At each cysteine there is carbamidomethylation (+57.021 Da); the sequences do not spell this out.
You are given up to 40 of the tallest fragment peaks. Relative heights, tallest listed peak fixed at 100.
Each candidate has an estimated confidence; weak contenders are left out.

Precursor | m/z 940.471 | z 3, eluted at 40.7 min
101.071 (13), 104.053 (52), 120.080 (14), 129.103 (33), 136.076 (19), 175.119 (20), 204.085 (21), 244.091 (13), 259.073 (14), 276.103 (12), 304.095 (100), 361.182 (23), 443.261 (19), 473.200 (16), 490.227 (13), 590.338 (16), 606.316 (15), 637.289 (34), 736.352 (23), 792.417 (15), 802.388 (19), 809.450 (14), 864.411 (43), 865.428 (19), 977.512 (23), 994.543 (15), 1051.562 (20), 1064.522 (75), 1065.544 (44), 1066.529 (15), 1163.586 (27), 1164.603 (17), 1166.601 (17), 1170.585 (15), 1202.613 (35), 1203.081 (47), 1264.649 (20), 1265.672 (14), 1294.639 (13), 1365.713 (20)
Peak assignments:
175.119: y1
361.182: y3
490.227: y4
637.289: y5
736.352: y6
864.411: y7
977.512: y8
1064.522: y9
1163.586: y10
1264.649: y11
1365.713: y12
443.261: b4
590.338: b5
792.417: b7
473.200: y4-NH3
1065.544: b9-H2O
1066.529: b9-NH3
244.091: int(QD)
101.071: Q immonium
120.080: F immonium
136.076: Y immonium
Best hit: KSQVFTTYQDQQTTVSIQVFEGER (prob. 99%)
Modifications: none
Theoretical neutral mass: 2818.3774 Da
Backbone bonds with an ion: 14 of 23

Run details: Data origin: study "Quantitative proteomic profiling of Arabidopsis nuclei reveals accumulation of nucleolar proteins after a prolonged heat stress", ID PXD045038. Sample source (organism): Arabidopsis thaliana. Sample conditions: strain: Col-0; material: seedling nuclei; time: 15-day-old seedlings; medium: MS medium with 1% sucrose; extract: nuclear protein extract. Proteins were digested with trypsin. Tandem mass spectra were obtained on Q Exactive Plus.